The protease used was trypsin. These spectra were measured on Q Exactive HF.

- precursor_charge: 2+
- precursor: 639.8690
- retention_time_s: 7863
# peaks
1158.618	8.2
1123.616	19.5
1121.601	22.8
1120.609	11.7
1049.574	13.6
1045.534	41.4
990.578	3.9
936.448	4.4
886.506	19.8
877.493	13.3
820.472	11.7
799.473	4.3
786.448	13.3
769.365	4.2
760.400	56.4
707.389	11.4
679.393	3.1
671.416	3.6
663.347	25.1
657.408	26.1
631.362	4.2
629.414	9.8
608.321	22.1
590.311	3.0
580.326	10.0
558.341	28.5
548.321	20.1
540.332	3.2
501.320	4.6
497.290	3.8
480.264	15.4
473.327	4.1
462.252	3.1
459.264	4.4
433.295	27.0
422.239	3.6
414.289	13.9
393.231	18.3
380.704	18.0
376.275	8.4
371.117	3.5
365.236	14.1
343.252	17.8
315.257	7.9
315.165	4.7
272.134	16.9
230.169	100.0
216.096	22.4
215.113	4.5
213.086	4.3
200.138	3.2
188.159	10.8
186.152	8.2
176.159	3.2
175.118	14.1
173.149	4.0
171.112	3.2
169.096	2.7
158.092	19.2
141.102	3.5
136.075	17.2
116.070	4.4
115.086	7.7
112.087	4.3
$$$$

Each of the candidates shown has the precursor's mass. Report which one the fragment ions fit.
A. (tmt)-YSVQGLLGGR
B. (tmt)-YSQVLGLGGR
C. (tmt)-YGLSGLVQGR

B, which is (tmt)-YSQVLGLGGR.

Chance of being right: 0.99
Peak labels:
175.118,y1
459.264,y5
671.416,y7
799.473,y8
886.506,y9
393.231,b1
480.264,b2
608.321,b3
707.389,b4
820.472,b5
877.493,b6
990.578,b7
158.092,y1-17
215.113,y2-17
272.134,y3-17
462.252,b2-18
590.311,b3-18
365.236,a1
580.326,a3
679.393,a4
631.362,p-17(2+)
315.165,int SQV
112.087,R-17 immonium
136.075,Y immonium
230.169,whole tag